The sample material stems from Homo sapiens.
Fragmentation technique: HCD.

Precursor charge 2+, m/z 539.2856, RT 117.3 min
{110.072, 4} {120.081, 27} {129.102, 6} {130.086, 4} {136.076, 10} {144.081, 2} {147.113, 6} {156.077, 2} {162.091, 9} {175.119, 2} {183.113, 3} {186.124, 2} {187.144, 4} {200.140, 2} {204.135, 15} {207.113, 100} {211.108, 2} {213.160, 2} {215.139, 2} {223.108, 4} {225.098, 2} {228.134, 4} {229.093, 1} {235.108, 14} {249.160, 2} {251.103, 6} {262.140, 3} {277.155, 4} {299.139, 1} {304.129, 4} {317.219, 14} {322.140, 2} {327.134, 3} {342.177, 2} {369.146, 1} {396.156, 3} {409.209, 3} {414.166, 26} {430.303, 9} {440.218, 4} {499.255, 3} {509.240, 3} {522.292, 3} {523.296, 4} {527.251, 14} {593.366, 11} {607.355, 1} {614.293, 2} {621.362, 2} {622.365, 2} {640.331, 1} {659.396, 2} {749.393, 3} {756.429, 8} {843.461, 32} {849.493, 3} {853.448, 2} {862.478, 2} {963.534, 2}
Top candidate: SFSYYLIGK [confident]
Modified residues: none; Formula: C53H76N10O14; Mass error: +2.2 ppm; Explained intensity: 79%; Bonds covered: 7 of 8; Organism: Homo sapiens
Peak assignments:
y1 +K: 147.113
y2 +G: 204.135
y3 +I: 317.219
y4 +L: 430.303
y5 +Y: 593.366
y6 +Y: 756.429
y7 +S: 843.461
b2 +SF: 235.108
b3 +S: 322.140
y1-H2O: 129.102
y1-NH3: 130.086
y2-H2O: 186.124
b3-H2O: 304.129
a2: 207.113
int(SY-CO): 223.108
int(YL-CO): 249.160
int(SY): 251.103
int(YL): 277.155
int(YY-CO): 299.139
int(YY): 327.134
int(SYY-H2O): 396.156
int(SYY): 414.166
int(YYL): 440.218
int(SYYL): 527.251
immonium F: 120.081
immonium Y: 136.076